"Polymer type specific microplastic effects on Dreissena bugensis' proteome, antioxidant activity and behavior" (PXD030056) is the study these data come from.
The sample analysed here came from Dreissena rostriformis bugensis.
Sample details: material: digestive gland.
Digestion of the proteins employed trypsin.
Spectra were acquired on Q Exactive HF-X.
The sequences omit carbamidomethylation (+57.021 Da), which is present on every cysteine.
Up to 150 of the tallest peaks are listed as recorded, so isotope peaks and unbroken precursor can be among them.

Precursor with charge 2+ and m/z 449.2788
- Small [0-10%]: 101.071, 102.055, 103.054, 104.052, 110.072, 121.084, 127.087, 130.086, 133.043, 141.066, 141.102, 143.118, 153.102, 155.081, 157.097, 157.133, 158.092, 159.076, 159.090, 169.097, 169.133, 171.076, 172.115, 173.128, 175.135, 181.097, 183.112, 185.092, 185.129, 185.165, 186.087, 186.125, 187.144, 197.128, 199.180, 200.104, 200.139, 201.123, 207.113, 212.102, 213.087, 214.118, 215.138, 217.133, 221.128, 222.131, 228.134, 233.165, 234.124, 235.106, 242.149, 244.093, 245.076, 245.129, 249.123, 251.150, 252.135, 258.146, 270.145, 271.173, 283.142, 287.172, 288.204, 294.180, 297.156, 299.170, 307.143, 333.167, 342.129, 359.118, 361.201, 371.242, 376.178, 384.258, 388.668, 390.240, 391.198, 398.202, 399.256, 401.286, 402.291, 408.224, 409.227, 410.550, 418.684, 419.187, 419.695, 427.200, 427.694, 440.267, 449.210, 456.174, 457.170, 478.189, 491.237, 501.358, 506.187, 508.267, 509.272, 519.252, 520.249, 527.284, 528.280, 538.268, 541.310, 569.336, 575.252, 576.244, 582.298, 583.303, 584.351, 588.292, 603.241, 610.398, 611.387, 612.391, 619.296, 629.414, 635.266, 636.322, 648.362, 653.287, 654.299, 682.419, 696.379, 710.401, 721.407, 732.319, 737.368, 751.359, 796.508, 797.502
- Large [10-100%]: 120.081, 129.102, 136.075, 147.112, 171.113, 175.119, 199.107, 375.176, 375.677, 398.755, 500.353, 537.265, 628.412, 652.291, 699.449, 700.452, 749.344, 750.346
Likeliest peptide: TPAQVILR
Reliability: very strong
Modified residues: none
Theoretical neutral mass: 896.5444 Da
Mass error: -1.5 ppm
Intensity explained: 30%
Cleavages seen: 7 of 7
From protein: NADP-dependent oxidoreductase domain-containing protein (DPMN_014309, A0A9D4S3C2)
Position in protein: 250-257
Precursor neutral mass: 896.543 Da
Stretches of unproven order: none
Peak assignments: 101.071 -> imm. Q, 158.092 -> y1-NH3, 171.113 -> a2, 172.115 -> a2 isotope, 175.119 -> y1, 181.097 -> b2-H2O, 199.107 -> b2, 242.149 -> a3, 252.135 -> b3-H2O, 270.145 -> b3, 271.173 -> y2-NH3, 288.204 -> y2, 297.156 -> internal PAQ, 299.170 -> internal AQV, 384.258 -> y3-NH3, 390.240 -> y7-NH3++, 398.202 -> b4, 398.755 -> y7++, 399.256 -> y7++ isotope, 401.286 -> y3, 402.291 -> y3 isotope, 500.353 -> y4, 501.358 -> y4 isotope, 611.387 -> y5-NH3, 612.391 -> y5-NH3 isotope, 628.412 -> y5, 629.414 -> y5 isotope, 682.419 -> y6-NH3, 699.449 -> y6, 700.452 -> y6 isotope, 796.508 -> y7